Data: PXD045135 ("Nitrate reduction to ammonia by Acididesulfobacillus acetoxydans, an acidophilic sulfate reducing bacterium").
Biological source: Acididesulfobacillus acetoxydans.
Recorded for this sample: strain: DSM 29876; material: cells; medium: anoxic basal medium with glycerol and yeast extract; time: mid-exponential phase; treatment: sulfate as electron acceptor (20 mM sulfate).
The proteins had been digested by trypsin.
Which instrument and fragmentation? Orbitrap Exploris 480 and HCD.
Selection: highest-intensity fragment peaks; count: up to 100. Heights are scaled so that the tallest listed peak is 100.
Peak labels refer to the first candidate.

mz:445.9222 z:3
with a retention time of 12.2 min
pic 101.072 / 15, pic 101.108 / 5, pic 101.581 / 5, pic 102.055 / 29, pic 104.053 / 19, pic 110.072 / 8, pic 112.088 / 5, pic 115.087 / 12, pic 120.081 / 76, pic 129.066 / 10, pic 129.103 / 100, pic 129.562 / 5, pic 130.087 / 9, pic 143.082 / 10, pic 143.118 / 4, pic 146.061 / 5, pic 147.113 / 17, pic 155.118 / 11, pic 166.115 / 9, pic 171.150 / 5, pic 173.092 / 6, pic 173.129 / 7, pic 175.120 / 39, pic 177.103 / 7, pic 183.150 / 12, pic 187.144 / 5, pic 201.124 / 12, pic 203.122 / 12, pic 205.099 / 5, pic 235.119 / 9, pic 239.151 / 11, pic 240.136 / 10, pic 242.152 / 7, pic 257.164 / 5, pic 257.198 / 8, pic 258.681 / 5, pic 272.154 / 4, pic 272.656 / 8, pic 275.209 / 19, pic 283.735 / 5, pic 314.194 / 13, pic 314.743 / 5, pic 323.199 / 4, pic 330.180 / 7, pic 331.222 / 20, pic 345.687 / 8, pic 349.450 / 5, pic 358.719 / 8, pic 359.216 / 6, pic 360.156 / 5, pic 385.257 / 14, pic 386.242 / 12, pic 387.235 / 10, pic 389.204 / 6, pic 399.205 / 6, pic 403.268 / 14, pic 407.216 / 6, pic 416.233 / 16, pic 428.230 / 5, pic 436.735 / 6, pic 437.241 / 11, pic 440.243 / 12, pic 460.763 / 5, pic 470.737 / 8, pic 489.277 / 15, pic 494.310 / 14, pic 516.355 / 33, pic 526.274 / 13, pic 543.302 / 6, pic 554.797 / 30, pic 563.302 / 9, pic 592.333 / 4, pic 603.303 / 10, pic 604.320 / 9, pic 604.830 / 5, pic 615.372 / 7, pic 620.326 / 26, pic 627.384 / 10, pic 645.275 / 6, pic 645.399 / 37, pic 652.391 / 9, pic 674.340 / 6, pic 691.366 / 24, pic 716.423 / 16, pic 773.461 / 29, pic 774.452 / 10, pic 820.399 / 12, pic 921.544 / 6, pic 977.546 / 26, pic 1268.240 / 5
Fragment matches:
* 147.11 = y1 +K
* 275.21 = y2 +K
* 403.27 = y3 +Q
* 516.36 = y4 +I
* 258.68 = y4^2
* 645.40 = y5 +E
* 323.20 = y5^2
* 716.42 = y6 +A
* 358.72 = y6^2
* 773.46 = y7 +G
* 387.24 = y7^2
* 460.76 = y8^2 +F
* 977.55 = y9 +G
* 489.28 = y9^2
* 554.80 = y10^2 +M
* 604.32 = y11^2 +V
* 359.22 = b3 +KVM
* 416.23 = b4 +G
* 563.30 = b5 +F
* 620.33 = b6 +G
* 691.37 = b7 +A
* 820.40 = b8 +E
* 129.10 = y1-H2O
* 130.09 = y1-NH3
* 257.20 = y2-H2O
* 385.26 = y3-H2O
* 386.24 = y3-NH3
* 627.38 = y5-H2O
* 314.19 = y5-H2O^2
* 399.21 = b4-NH3
* 603.30 = b6-NH3
* 674.34 = b7-NH3
* 101.11 = a1
* 331.22 = a3
* 592.33 = a6
* 440.24 = precursor-NH3^3
* 129.07 = int GA
* 177.10 = int GF-CO
* 205.10 = int GF
* 242.15 = int IQ
* 257.16 = int QK
* 101.07 = imm. Q
* 102.06 = imm. E
* 104.05 = imm. M
* 120.08 = imm. F
Candidates, best first:
- KVMGFGAEIQKK [secure, 99%]
Modified residues: none
Theoretical neutral mass: 1334.7380 Da
Error: +5.0 ppm
Share of listed intensity explained: 67%
Bond coverage: 11 of 11
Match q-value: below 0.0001
Protein: ATP-dependent Clp protease ATP-binding subunit ClpX (clpX, A0A8S0WKL2)
Location: 262-273
Species: Acididesulfobacillus acetoxydans
Measured neutral mass: 1334.745 Da
Order not shown by the fragments: none